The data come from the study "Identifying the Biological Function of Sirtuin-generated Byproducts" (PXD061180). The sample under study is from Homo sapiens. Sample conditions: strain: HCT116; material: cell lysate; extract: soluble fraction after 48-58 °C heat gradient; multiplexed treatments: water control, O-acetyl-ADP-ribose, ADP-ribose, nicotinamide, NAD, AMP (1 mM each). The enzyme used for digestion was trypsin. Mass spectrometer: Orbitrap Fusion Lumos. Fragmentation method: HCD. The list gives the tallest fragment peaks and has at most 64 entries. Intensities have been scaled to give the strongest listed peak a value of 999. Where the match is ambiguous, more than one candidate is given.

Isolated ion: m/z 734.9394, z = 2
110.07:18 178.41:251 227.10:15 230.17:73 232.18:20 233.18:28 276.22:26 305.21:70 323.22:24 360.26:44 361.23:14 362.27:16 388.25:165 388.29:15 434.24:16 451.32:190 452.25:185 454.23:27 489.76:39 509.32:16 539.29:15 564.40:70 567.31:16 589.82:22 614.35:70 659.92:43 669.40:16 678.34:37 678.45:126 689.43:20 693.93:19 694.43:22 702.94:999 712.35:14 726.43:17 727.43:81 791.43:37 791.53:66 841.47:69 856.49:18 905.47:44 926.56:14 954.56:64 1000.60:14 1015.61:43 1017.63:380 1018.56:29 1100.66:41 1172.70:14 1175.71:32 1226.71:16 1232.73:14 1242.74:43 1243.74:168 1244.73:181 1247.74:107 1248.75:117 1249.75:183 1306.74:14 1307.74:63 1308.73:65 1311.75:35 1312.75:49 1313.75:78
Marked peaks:
tag ion 305.21
y1 451.32
b1 452.25
internal-PEIN 454.23
y6^2 509.32
y2 564.40
internal-PEINI 567.31
b3-CH4SO 614.35
b3 678.34
y3 678.45
parent-CH4SO^2 702.94
parent-NH3^2 726.43
b4-CH4SO 727.43
b4 791.43
y4 791.53
b5-CH4SO 841.47
b5 905.47
b6-CH4SO 954.56
y6-NH3 1000.60
y6 1017.63
b6 1018.56
Best match: [+304.2071]-M[+15.9949]PEINIK[+304.2071]
Chance of being right: 99%
Modifications: a TMTpro tag on the N-terminus, oxidation on M1 and a TMTpro tag on K7
Monoisotopic mass: 1467.8616 Da
Error: +1.8 ppm
Intensity explained: 54%
Bonds covered: 5 of 6
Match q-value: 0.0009
Precursor neutral mass: 1467.864 Da
Residues whose order the peaks leave open: P2-E3